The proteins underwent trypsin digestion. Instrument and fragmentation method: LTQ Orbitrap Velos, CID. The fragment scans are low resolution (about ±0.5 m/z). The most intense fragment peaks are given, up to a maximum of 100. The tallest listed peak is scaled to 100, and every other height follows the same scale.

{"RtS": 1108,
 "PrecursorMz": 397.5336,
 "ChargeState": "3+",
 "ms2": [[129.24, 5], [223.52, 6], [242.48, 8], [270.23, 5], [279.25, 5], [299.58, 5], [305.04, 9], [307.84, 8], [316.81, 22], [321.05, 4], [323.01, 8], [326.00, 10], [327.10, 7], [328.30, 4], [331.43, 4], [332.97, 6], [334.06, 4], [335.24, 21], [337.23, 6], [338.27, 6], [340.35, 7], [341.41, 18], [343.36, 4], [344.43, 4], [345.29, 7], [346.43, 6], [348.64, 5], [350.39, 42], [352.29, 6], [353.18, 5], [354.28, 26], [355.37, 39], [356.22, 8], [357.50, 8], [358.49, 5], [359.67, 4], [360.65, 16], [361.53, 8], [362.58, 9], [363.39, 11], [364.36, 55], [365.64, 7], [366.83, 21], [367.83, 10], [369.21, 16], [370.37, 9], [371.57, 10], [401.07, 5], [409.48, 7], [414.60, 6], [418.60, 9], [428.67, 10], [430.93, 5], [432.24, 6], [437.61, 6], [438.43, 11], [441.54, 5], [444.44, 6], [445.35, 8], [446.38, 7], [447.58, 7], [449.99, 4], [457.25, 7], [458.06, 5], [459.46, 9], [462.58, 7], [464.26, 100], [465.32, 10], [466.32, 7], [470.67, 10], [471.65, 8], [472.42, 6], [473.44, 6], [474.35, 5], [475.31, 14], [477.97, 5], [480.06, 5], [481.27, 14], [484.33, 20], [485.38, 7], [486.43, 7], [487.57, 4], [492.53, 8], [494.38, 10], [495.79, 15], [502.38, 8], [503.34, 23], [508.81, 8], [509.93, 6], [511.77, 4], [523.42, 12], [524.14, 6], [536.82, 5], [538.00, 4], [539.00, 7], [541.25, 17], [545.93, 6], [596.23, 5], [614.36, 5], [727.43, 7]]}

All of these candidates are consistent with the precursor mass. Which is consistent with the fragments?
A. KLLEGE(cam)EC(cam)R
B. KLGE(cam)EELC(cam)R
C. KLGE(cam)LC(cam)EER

Answer: A
Matches among the b and y ions: 14 for A, 11 for B and 8 for C.

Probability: 0.85
Peak annotations: 335.24 y2; 464.26 y3; 326.00 y4++; 354.28 y5++; 475.31 y7++; 355.37 b3; 484.33 b4; 727.43 b6; 364.36 b6++; 356.22 b3 isotope; 465.32 y3 isotope; 485.38 b4 isotope